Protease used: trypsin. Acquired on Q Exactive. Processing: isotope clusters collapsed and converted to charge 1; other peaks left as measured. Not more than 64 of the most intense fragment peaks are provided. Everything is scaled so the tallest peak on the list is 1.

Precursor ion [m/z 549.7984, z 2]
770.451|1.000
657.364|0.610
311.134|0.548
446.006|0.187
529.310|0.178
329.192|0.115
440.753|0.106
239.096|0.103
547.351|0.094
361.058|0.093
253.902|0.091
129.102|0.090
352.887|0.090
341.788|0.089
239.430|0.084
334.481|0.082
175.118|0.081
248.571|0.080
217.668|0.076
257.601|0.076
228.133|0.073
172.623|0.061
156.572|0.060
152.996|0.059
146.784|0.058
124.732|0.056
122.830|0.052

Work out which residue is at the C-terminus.
Arginine, symbol R.

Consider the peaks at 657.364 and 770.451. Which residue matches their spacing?
The peaks are 113.087 apart, matching leucine or isoleucine (L/I) with residue mass 113.084.

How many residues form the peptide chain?
Number of residues: 10.

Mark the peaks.
y1 at 175.12, y3 at 329.19, y5 at 529.31, y6 at 657.36, y7 at 770.45, y8-H2O²⁺ at 440.75, b3-H2O at 311.13

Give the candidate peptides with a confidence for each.
EAQLQTVGPR
How sure: confident

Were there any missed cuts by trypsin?
Count: 0.